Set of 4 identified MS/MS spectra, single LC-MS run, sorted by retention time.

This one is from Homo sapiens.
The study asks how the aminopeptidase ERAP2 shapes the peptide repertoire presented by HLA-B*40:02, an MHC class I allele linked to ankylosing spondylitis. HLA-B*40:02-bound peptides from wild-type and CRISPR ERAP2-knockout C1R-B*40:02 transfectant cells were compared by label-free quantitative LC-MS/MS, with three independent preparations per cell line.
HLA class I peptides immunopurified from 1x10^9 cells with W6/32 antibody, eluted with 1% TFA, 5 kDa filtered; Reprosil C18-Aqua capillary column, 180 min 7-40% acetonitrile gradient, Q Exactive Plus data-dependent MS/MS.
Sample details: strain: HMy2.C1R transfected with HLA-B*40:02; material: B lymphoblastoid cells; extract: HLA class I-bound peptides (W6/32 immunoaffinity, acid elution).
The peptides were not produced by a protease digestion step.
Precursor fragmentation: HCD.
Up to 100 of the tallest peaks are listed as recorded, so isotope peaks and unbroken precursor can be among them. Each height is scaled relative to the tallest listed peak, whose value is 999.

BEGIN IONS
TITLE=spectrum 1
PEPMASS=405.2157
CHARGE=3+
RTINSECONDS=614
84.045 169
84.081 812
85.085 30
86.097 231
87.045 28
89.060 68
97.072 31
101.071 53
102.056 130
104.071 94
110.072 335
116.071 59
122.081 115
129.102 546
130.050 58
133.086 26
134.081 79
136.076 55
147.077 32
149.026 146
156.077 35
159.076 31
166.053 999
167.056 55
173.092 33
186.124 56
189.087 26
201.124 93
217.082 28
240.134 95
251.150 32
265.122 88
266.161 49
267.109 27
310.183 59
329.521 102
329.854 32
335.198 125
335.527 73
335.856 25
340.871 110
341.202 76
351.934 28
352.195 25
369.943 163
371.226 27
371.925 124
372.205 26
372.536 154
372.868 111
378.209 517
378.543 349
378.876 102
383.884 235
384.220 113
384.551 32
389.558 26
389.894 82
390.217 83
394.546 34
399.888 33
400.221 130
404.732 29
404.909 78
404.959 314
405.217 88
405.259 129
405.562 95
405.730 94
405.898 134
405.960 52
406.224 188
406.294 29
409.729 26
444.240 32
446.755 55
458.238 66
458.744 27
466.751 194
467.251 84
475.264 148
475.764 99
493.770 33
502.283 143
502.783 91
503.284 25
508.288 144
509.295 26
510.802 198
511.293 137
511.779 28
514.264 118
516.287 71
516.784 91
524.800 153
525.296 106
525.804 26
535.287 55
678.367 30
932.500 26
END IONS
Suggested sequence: KEIHKAQNVM[Oxidation]
Confidence in the match: near certain
Other candidates: -
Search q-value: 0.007
Species: Homo sapiens
Neutral mass: 1212.625 Da
Annotation:
ion	m/z
y1	166.05
K-NH3 immonium	84.08
H immonium	110.07
p-CH4SO(3+)	383.88
L/I immonium	86.10
b8-NH3(2+)	466.75
E-H2O immonium	84.05
b9(2+)	524.80
b8(2+)	475.26
b4	508.29
E immonium	102.06
y5-CH4SO	514.26
p-CH4SO(3+) isotope	384.22
b8(2+) isotope	475.76
b2-H2O	240.13
y2-CH4SO	201.12
b9-NH3(2+) isotope	516.78
y2	265.12
p(3+)	405.22
b8-NH3(2+) isotope	467.25
b9-NH3(2+)	516.29
b5-NH3(2+)	310.18
y1 isotope	167.06
Q immonium	101.07
p-CH4SO(3+) 2nd isotope	384.55
K-NH3 immonium isotope	85.09
b3	371.23
b8-NH3	932.50
b7-NH3(2+)	409.73
b4 isotope	509.30

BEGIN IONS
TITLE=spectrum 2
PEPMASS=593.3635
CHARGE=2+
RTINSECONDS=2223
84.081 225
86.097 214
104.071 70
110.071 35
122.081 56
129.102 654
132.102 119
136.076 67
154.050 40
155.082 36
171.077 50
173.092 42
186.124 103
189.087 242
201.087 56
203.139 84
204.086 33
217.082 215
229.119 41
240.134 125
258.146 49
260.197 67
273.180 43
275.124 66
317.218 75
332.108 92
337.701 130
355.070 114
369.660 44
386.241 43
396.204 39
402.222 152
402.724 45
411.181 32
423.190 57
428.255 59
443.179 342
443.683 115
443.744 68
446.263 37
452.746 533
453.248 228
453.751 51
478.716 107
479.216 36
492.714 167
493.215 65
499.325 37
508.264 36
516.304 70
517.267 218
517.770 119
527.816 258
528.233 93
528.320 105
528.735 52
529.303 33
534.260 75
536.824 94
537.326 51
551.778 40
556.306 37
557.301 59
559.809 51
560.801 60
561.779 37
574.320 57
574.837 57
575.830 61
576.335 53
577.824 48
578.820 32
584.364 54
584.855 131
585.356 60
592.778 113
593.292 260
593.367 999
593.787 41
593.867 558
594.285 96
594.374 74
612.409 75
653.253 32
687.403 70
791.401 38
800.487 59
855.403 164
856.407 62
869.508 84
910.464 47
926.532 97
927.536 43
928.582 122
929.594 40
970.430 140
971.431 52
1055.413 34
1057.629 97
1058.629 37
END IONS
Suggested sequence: KEKLIQEGKL
Confidence in the match: near certain
Other candidates: -
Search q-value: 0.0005
Species: Homo sapiens
Neutral mass: 1184.712 Da
Annotation:
ion	m/z
p(2+)	593.37
p(2+) isotope	593.87
b9(2+)	527.82
K-NH3 immonium	84.08
L/I immonium	86.10
p-NH3(2+)	584.86
b2-H2O	240.13
y8	928.58
y1	132.10
b9(2+) isotope	528.32
b8	926.53
y9	1057.63
b7	869.51
y3	317.22
b5	612.41
p(2+) 2nd isotope	594.37
y6	687.40
y2	260.20
p-NH3(2+) isotope	585.36
y5-NH3	557.30
y4-H2O	428.26
y7	800.49
y5	574.32
p-H2O(2+)	584.36
b2	258.15
b3	386.24
b8 isotope	927.54
y9 isotope	1058.63
b4	499.33
y4	446.26
y5-H2O	556.31
Probable second peptide in the scan: SEDPSHPSM[Oxidation]AL, charge 2, m/z 593.76; its peaks: y2 203.14, b2 217.08, b3 332.11, y5 534.26, b6 653.25, y8 855.40, y9 970.43, b10 1055.41

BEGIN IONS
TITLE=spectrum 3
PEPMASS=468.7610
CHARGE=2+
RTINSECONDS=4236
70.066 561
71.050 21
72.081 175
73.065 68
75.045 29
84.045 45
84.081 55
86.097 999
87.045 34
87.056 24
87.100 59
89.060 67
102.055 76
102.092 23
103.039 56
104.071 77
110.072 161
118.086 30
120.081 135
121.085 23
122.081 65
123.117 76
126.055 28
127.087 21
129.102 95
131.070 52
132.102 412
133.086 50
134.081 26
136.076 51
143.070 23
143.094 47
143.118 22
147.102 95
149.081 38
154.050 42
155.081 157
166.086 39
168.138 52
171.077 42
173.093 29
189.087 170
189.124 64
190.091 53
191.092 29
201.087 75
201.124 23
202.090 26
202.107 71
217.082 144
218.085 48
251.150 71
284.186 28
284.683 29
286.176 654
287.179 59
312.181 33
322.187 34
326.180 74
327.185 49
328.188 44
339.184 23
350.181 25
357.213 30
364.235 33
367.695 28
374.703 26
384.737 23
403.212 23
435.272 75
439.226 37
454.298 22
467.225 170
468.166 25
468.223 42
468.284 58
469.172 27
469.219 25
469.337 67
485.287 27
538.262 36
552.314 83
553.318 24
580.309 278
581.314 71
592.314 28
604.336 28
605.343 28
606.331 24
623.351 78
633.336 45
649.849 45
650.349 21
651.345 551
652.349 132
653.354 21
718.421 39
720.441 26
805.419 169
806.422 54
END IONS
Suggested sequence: SELHLAPGL
Confidence in the match: very likely
Other candidates: -
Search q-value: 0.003
Species: Homo sapiens
Neutral mass: 935.507 Da
Annotation:
ion	m/z
L/I immonium	86.10
y3	286.18
P immonium	70.07
b6	651.35
y1	132.10
b5	580.31
a2	189.09
b8	805.42
H immonium	110.07
int(PG)	155.08
b2	217.08
b6 isotope	652.35
a5	552.31
a6	623.35
E immonium	102.06
int(LHLA)	435.27
b6(2+)	326.18
int(LH)	251.15
b5 isotope	581.31
y2	189.12
y3 isotope	287.18
L/I immonium isotope	87.10
b8 isotope	806.42
a2 isotope	190.09
b2 isotope	218.09
b6-H2O	633.34
E-H2O immonium	84.05
int(HLA)	322.19
int(LHL)	364.24
y4	357.21
y7	720.44
b7(2+)	374.70
a5 isotope	553.32
b8(2+)	403.21
b6 2nd isotope	653.35
int(PG-CO)	127.09

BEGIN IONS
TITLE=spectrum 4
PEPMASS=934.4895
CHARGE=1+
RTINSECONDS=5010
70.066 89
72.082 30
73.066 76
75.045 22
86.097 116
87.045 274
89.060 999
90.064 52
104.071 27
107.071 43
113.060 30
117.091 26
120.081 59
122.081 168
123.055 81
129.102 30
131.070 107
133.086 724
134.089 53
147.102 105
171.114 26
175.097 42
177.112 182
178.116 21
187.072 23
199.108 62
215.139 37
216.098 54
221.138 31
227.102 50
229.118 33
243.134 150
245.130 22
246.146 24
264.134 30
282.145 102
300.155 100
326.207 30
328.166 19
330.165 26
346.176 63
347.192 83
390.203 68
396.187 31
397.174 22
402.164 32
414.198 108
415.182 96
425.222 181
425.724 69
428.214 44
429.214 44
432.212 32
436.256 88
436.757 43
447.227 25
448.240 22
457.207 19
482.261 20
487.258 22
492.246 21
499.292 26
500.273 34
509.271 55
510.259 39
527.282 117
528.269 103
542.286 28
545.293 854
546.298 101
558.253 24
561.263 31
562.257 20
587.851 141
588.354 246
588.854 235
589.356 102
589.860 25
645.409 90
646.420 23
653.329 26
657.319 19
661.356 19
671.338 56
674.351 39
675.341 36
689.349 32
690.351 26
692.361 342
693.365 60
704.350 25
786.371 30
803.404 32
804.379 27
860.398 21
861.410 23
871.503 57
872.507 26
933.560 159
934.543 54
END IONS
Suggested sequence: IEFPTTNL
Confidence in the match: near certain
Other candidates: -
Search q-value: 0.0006
Species: Homo sapiens
Neutral mass: 933.482 Da
Annotation:
ion	m/z
y5	545.29
y6	692.36
b2	243.13
y5-H2O	527.28
L/I immonium	86.10
int(PTTN)	414.20
y5-NH3	528.27
int(PTT-H2O)	282.15
y5 isotope	546.30
int(PTT)	300.16
P immonium	70.07
y3	347.19
b3	390.20
int(FPT)	346.18
y6 isotope	693.37
F immonium	120.08
b6-H2O	671.34
y6-H2O	674.35
a2	215.14
y6-NH3	675.34
b6	689.35
b7-NH3	786.37
y7-NH3	804.38
b6 isotope	690.35
int(FPTT)	447.23
y2	246.15
b4	487.26
y4	448.24
a6	661.36
int(FPT-H2O)	328.17